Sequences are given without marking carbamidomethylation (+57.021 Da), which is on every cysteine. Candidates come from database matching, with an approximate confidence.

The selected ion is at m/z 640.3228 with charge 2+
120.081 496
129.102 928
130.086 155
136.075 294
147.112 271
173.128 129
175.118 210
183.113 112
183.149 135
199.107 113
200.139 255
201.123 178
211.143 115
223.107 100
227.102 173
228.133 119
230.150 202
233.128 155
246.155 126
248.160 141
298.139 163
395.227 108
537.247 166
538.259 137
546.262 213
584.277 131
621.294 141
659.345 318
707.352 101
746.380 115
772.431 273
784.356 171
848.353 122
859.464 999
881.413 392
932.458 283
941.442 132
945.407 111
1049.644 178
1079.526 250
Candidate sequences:
1. VTFCLLNQER 90%
Monoisotopic mass: 1278.6391 Da
Precursor error: -6.3 ppm
Intensity explained: 28%
Bonds covered: 6 of 9
Measured neutral mass: 1278.631 Da
Order taken from the database: V1-T2, N7-E9
Annotated peaks: imm. F (120.081) | y5 (659.345) | y7 (932.458) | y6 (772.431) | y8 (1079.526) | y4 (546.262) | y1 (175.118) | b2 (201.123) | a2 (173.128) | b2-H2O (183.113)
Likely co-fragmented peptide: ITRPLYDIPYM(+15.99)YEAR [z=3] - y2 (246.155) | y4 (538.259) | y6 (848.353) | b7 (859.464) | y7 (945.407)

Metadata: The sample comes from Dreissena rostriformis bugensis. Experimental condition: material: digestive gland. The digesting enzyme was trypsin. What were the spectra measured on? Q Exactive HF-X.